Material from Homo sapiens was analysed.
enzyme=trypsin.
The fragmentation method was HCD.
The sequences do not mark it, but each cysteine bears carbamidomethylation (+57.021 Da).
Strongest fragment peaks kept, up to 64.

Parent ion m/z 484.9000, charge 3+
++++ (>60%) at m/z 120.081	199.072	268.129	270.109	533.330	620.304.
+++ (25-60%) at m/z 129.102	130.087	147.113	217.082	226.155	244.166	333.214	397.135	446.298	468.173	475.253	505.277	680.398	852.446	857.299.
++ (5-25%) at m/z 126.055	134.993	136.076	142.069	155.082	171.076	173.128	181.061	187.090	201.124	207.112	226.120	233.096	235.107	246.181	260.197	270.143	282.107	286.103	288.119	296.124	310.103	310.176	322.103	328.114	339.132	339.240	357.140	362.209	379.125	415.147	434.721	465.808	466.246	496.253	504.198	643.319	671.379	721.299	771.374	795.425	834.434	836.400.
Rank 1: ESESAPGDFSLSVK
Estimated confidence: 0.99
Other contenders: none
Formula: C62H97N15O25
Theoretical neutral mass: 1451.6780 Da
Precursor error: +0.1 ppm
Matched intensity: 54%
Backbone bonds with an ion: 10 of 13
Protein: Growth factor receptor-bound protein 2 (GRB2, P62993)
Position in protein: 87-100
Protein's organism: Homo sapiens
Neutral mass: 1451.678 Da
Fragment annotation: 120.08 (immonium F); 129.10 (y1-H2O); 130.09 (y1-NH3); 147.11 (y1); 155.08 (internal PG); 173.13 (internal SL-CO); 199.07 (b2-H2O); 201.12 (internal SL); 207.11 (internal FS-CO); 217.08 (b2); 226.12 (internal APG); 235.11 (internal FS); 246.18 (y2); 270.11 (internal PGD); 288.12 (internal ESA); 328.11 (b3-H2O); 333.21 (y3); 415.15 (b4-H2O); 446.30 (y4); 466.25 (y9-H2O^2+); 475.25 (y9^2+); 504.20 (b5); 533.33 (y5); 680.40 (y6); 795.43 (y7); 834.43 (y8-H2O); 852.45 (y8)